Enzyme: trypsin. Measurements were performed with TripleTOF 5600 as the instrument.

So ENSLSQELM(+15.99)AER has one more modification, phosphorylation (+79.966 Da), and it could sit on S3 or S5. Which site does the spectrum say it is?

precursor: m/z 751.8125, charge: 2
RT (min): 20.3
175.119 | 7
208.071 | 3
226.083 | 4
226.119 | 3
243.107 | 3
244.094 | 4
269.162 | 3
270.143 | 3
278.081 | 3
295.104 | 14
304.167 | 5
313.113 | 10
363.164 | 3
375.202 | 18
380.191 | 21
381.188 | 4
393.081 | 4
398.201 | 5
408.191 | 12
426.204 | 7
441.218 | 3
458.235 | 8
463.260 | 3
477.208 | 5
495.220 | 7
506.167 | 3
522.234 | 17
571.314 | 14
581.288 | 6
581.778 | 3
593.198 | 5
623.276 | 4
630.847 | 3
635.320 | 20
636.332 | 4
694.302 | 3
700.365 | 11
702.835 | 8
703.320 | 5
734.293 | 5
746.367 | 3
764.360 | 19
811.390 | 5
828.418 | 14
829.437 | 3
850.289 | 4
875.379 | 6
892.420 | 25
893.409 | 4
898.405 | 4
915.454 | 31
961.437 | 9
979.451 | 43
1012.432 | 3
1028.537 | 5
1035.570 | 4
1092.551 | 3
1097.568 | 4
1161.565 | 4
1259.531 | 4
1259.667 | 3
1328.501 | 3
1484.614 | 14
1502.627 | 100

S3 fits y8 at 979.451 and y9 at 1092.551; the alternative, S5, fails to. The position is S3, as in ENS(+79.97)LSQELM(+15.99)AER.

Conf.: confident
Marked peaks: 175.119 -> y1 | 304.167 -> y2 | 375.202 -> y3 | 522.234 -> y4 | 635.320 -> y5 | 764.360 -> y6 | 892.420 -> y7 | 979.451 -> y8 | 1092.551 -> y9 | 1259.531 -> y10 | 244.094 -> b2 | 1328.501 -> b11 | 458.235 -> y4-CH4SO | 700.365 -> y6-CH4SO | 828.418 -> y7-CH4SO | 875.379 -> y7-NH3 | 915.454 -> y8-CH4SO | 961.437 -> y8-H2O | 1028.537 -> y9-CH4SO | 1161.565 -> y10-H3PO4 | 581.288 -> y10-H3PO4²⁺ | 226.083 -> b2-H2O | 313.113 -> b3-H3PO4 | 393.081 -> b3-H2O | 426.204 -> b4-H3PO4 | 506.167 -> b4-H2O | 593.198 -> b5-H2O | 850.289 -> b7-H2O | 702.835 -> parent-H3PO4²⁺ | 1502.627 -> parent